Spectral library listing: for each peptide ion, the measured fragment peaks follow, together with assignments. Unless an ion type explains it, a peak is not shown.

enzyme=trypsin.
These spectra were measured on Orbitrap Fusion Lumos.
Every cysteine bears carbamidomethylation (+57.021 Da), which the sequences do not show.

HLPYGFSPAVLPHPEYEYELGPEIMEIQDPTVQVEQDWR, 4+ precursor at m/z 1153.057
199.108 = 4 <internal PT>
223.156 = 19 <a2>
227.102 = 9 <internal PE>
251.150 = 28 <b2>
261.090 = 4 <internal ME>
284.124 = 8 <internal GPE>
361.198 = 32 <y2>
604.284 = 6 <y4>
733.325 = 13 <y5>
802.388 = 4 <b7>
832.394 = 11 <y6>
943.433 = 6 <y7-NH3>
960.454 = 23 <y7>
1059.520 = 9 <y8>
1069.544 = 7 <b10>
1160.559 = 7 <y9>
1182.630 = 10 <b11>
1240.598 = 4 <y10-NH3>
1257.619 = 100 <y10>
1372.645 = 25 <y11>
1416.740 = 11 <b13>
1483.674 = 5 <y12-NH3>
1500.700 = 18 <y12>
1613.800 = 7 <y13>
1934.942 = 12 <b17>
2097.995 = 9 <b18>
2227.043 = 37 <b19>
2340.131 = 26 <b20>
2379.145 = 4 <b21-H2O>
2397.153 = 43 <b21>
2623.251 = 28 <b23>
2996.395 = 4 <b26>
Probability: 0.99

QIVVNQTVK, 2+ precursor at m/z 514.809
129.102 = 19 <y1-H2O>
130.086 = 10 <y1-NH3>
147.112 = 18 <y1>
214.155 = 44 <a2>
224.139 = 19 <b2-H2O>
242.149 = 14 <b2>
323.207 = 9 <b3-H2O>
324.193 = 13 <b3-NH3>
347.229 = 14 <y3>
572.306 = 9 <y5-NH3>
589.331 = 68 <y5>
664.379 = 10 <b6-H2O>
688.399 = 75 <y6>
787.466 = 100 <y7>
Probability: 0.99

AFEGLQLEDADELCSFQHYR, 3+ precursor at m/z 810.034
175.119 = 12 <y1>
187.071 = 12 <internal EG>
191.118 = 67 <a2>
214.155 = 9 <internal LQ-CO>
219.113 = 31 <b2>
242.150 = 14 <internal LQ>
245.077 = 11 <internal ED>
277.119 = 8 <internal FE>
282.146 = 8 <internal EGL-H2O>
299.172 = 13 <internal GLQ>
300.157 = 7 <internal EGL>
316.115 = 7 <internal EDA>
334.141 = 10 <internal FEG>
338.183 = 20 <y2>
358.161 = 10 <internal LED>
405.177 = 7 <b4>
458.216 = 11 <y3-NH3>
475.242 = 30 <y3>
603.300 = 20 <y4>
750.366 = 23 <y5>
837.401 = 65 <y6>
980.405 = 13 <y7-NH3>
997.431 = 100 <y7>
1110.518 = 63 <y8>
1239.558 = 50 <y9>
1354.579 = 50 <y10>
1425.627 = 38 <y11>
1540.647 = 35 <y12>
1669.691 = 35 <y13>
1782.778 = 29 <y14>
1892.817 = 15 <y15-H2O>
Probability: 0.99

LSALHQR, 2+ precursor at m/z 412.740
110.071 = 18 <H immonium>
173.129 = 23 <a2>
175.119 = 20 <y1>
183.113 = 13 <b2-H2O>
201.124 = 11 <b2>
254.151 = 16 <b3-H2O>
272.162 = 8 <b3>
286.152 = 6 <y2-NH3>
303.178 = 21 <y2>
423.210 = 9 <y3-NH3>
440.237 = 83 <y3>
553.320 = 54 <y4>
624.358 = 67 <y5>
693.377 = 19 <y6-H2O>
694.361 = 11 <y6-NH3>
711.391 = 100 <y6>
Probability: 0.99